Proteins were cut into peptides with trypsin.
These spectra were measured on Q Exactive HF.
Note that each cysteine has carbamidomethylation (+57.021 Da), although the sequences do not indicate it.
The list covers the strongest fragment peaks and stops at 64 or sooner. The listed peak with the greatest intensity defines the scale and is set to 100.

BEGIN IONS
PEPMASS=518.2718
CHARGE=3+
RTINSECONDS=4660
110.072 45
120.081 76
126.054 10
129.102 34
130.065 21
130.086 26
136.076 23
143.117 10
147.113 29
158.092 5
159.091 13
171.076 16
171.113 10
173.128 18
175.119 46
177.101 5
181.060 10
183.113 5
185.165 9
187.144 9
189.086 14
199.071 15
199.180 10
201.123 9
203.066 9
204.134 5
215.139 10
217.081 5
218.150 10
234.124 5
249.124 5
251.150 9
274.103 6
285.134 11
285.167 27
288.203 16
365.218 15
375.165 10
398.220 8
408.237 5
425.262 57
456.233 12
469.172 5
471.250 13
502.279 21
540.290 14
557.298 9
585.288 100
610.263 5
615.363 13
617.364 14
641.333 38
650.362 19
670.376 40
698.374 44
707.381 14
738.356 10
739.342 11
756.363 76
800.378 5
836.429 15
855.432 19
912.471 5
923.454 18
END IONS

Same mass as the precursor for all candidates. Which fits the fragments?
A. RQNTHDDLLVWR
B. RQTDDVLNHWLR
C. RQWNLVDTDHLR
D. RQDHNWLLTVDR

RQWNLVDTDHLR, listed as C. Count the b and y ions that match: 2 for A, 3 for B, 12 for C and 2 for D.

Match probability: 99%
Peak identities: y1 = 175.119, y2 = 288.203, y3 = 425.262, y4 = 540.290, y5 = 641.333, y6 = 756.363, y7 = 855.432, b2 = 285.167, b3 = 471.250, b4 = 585.288, b5 = 698.374, b7 = 912.471, y1-NH3 = 158.092, y3-NH3 = 408.237, y6-H2O = 738.356, y6-NH3 = 739.342, a4 = 557.298, a5 = 670.376, int DT-CO = 189.086, int DT-H2O = 199.071, int DT = 217.081, int HL = 251.150, immonium H = 110.072, immonium W = 159.091